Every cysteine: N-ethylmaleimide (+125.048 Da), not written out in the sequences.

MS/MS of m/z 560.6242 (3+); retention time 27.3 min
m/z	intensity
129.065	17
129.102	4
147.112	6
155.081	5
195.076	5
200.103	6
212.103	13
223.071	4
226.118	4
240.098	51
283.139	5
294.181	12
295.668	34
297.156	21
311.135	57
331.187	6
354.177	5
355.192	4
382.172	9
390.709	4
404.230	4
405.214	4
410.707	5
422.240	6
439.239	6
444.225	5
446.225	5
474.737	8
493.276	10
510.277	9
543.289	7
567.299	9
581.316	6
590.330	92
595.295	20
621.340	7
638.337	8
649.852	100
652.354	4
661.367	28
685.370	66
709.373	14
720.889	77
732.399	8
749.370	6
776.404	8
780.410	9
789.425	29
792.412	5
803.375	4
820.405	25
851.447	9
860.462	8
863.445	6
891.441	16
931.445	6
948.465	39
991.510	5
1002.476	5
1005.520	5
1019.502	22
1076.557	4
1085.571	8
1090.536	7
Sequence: (-18.01)-EQAAGRPGAAGAAPAQFK 75%; alternatively something else 25%
Precursor neutral mass: 1678.851 Da
Annotated peaks: int. AG = 129.065; y1-18 = 129.102; y1 = 147.112; int. PG = 155.081; int. QA = 200.103; a2 = 212.103; b2-17 = 223.071; int. PGA = 226.118; b2 = 240.098; a3 = 283.139; y2 = 294.181; y5^2+ = 295.668; int. PAQ = 297.156; b3 = 311.135; y6^2+ = 331.187; a4 = 354.177; b4 = 382.172; y3-18 = 404.230; y3-17 = 405.214; b9^2+ = 410.707; y3 = 422.240; int. PAQF = 444.225; b10^2+ = 446.225; b11^2+ = 474.737; y4 = 493.276; y12^2+ = 543.289; a6 = 567.299; y5 = 590.330; b6 = 595.295; y13^2+ = 621.340; y14^2+ = 649.852; y6 = 661.367; y15^2+ = 685.370; y16^2+ = 720.889; y7 = 732.399; b8 = 749.370; y17-17^2+ = 776.404; y8 = 789.425; a9 = 792.412; b9-17 = 803.375; b9 = 820.405; y9 = 860.462; a10 = 863.445; b10 = 891.441; b11-17 = 931.445; b11 = 948.465; a12 = 991.510; b12-17 = 1002.476; b12 = 1019.502; y12 = 1085.571; b13 = 1090.536

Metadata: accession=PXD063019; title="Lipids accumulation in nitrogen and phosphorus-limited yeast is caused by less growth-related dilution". The study covers Yarrowia lipolytica and Rhodotorula toruloides. Experimental condition: strain: IFO0880; material: cells; method: label-free data-dependent acquisition, Orbitrap Fusion Lumos. The protease here was trypsin. Fragmentation technique: HCD.